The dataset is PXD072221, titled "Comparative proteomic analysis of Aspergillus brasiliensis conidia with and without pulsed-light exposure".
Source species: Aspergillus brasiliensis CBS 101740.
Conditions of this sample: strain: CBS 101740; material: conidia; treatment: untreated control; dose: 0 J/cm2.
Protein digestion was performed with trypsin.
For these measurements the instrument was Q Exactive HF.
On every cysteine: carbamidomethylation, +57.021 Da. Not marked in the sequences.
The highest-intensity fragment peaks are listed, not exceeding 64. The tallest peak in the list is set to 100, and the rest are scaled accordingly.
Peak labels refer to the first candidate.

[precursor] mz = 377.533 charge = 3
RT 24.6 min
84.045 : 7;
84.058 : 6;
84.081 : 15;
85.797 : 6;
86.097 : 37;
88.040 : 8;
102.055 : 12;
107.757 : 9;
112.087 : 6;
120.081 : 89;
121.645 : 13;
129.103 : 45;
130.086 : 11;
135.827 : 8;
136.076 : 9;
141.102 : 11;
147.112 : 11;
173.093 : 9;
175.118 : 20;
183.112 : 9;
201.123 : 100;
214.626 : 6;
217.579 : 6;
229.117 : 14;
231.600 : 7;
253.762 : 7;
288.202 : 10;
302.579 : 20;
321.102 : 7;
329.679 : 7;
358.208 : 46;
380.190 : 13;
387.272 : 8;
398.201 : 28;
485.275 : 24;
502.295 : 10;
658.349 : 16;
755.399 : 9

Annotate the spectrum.
147.112: y1; 358.208: y3; 755.399: y7; 229.117: b2; 658.349: b6; 329.679: b6^2; 129.103: y1-18; 130.086: y1-17; 88.040: a1; 201.123: a2; 398.201: internal PGKD; 84.081: K-17 immonium; 86.097: L/I immonium; 120.081: F immonium

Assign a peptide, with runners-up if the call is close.
1. DLFPGKDPNK 99%

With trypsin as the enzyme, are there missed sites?
Yes; the enzyme missed 1, after K6.